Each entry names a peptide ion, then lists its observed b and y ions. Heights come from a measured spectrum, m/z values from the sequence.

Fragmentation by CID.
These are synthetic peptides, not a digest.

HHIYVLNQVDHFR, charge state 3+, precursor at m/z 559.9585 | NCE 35
175.119 4 y1
230.127 4 y3++
275.125 19 b2
276.140 4 b4++
287.640 2 y4++
322.187 7 y2
325.674 2 b5++
337.174 2 y5++
382.216 5 b6++
388.209 5 b3
401.204 3 y6++
439.238 15 b7++
458.225 11 y7++
459.246 17 y3
503.267 16 b8++
514.767 100 y8++
551.273 21 b4
552.801 1 b9++
564.301 2 y9++
574.273 33 y4
610.315 3 b10++
645.833 17 y10++
650.341 24 b5
673.342 26 y5
678.844 4 b11++
702.375 85 y11++
752.378 4 b12++
763.425 18 b6
770.905 20 y12++
801.400 10 y6
877.468 8 b7
915.443 11 y7
1005.526 4 b8
1028.527 2 y8
1104.595 1 b9
1127.596 1 y9
1219.622 2 b10
1290.659 1 y10

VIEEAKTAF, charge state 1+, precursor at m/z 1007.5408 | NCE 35
342.202 2 b3
466.266 12 y4
471.245 11 b4
537.303 10 y5
542.282 32 b5
666.346 6 y6
670.377 23 b6
771.425 72 b7
795.388 7 y7
842.462 100 b8

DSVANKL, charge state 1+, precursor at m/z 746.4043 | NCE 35
260.197 12 y2
302.135 16 b3
373.172 26 b4
374.240 26 y3
445.277 33 y4
487.215 39 b5
544.345 17 y5
615.310 22 b6
631.377 100 y6

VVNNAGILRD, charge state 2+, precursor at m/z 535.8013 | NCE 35
199.144 19 b2
290.146 26 y2
313.187 7 b3
403.230 48 y3
427.230 11 b4
436.733 22 y8++
469.283 59 b9++
486.267 11 y9++
498.267 41 b5
516.314 11 y4
555.289 4 b6
573.336 100 y5
644.373 26 y6
668.373 11 b7
758.416 19 y7
781.457 7 b8
872.458 89 y8

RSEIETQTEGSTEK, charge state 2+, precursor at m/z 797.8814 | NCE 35
244.140 2 b2
276.155 5 y2
373.183 16 b3
377.203 12 y3
440.206 2 y8++
464.235 16 y4
473.235 4 b8++
486.267 16 b4
521.257 54 y5
537.757 1 b9++
566.267 6 b10++
609.784 2 b11++
615.310 52 b5
650.299 20 y6
676.315 1 y12++
716.357 23 b6
724.829 1 b13++
751.347 27 y7
844.416 47 b7
879.405 5 y8
945.464 28 b8
980.453 39 y9
1074.506 100 b9
1109.496 14 y10
1131.528 35 b10
1218.560 27 b11
1222.580 15 y11
1319.607 23 b12
1351.622 3 y12
1438.654 9 y13
1448.650 48 b13

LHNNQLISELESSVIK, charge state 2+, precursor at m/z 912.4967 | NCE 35
260.197 1 y2
359.265 4 y3
365.193 6 b3
446.297 6 y4
452.753 1 y8++
479.236 7 b4
496.269 3 y9++
525.272 3 b9++
533.329 17 y5
581.814 7 b10++
607.295 16 b5
609.353 4 y11++
646.336 4 b11++
662.372 17 y6
673.382 6 y12++
720.379 38 b6
730.404 2 y13++
733.368 4 b13++
775.456 23 y7
782.902 5 b14++
787.425 7 y14++
833.463 63 b7
839.444 9 b15++
855.955 56 y15++
904.499 37 y8
920.495 2 b8
991.531 100 y9
1049.537 11 b9
1104.615 52 y10
1162.621 12 b10
1217.699 36 y11
1291.664 17 b11
1345.757 13 y12
1378.696 4 b12
1459.800 23 y13
1465.728 1 b13
1564.797 7 b14
1573.843 65 y14
1677.881 6 b15

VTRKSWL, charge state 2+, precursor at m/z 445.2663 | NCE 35
132.102 5 y1
201.123 7 b2
243.163 1 b4++
286.679 2 b5++
318.181 13 y2
345.208 4 y5++
357.224 33 b3
379.719 100 b6++
395.732 32 y6++
405.213 6 y3
485.319 45 b4
533.308 8 y4
572.352 26 b5
689.409 14 y5
758.431 15 b6
790.457 9 y6

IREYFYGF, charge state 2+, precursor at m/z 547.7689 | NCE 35
166.086 27 y1
223.108 49 y2
270.192 32 b2
355.187 31 b5++
386.171 38 y3
399.235 3 b3
436.719 5 b6++
465.229 62 b7++
491.227 7 y7++
533.239 21 y4
562.298 19 b4
696.303 2 y5
709.367 51 b5
825.345 7 y6
872.430 100 b6
929.452 63 b7
981.446 1 y7

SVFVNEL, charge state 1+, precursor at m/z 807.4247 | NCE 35
261.145 2 y2
334.176 14 b3
375.187 12 y3
433.245 17 b4
474.256 13 y4
547.287 16 b5
621.324 57 y5
676.330 100 b6
720.393 1 y6

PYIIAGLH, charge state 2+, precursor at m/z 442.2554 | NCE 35
156.077 12 y1
261.123 68 b2
269.161 2 y2
326.182 14 y3
374.207 35 b3
393.729 2 y7++
397.219 30 y4
487.292 9 b4
510.303 58 y5
558.329 8 b5
615.350 5 b6
623.388 100 y6
728.434 7 b7
786.451 15 y7

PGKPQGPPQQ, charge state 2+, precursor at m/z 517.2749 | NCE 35
147.076 7 y1
155.081 7 b2
275.135 4 y2
283.176 65 b3
372.188 24 y3
380.229 42 b4
440.238 22 y8++
444.240 55 b9++
468.749 70 y9++
469.241 64 y4
508.288 96 b5
526.262 16 y5
565.309 34 b6
654.321 15 y6
662.362 18 b7
751.373 100 y7
759.415 9 b8
879.468 5 y8
887.473 46 b9
936.490 18 y9

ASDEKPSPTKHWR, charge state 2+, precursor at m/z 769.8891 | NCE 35
274.103 2 b3
403.146 11 b4
456.246 2 y7++
498.257 12 y3
504.772 6 y8++
531.241 2 b5
568.820 14 y9++
626.352 3 y4
628.294 2 b6
633.341 28 y10++
682.833 3 b12++
690.855 5 y11++
715.326 2 b7
734.371 4 y12++
824.453 11 y6
911.485 8 y7
1008.537 100 y8
1041.521 7 b10
1136.632 3 y9
1364.659 3 b12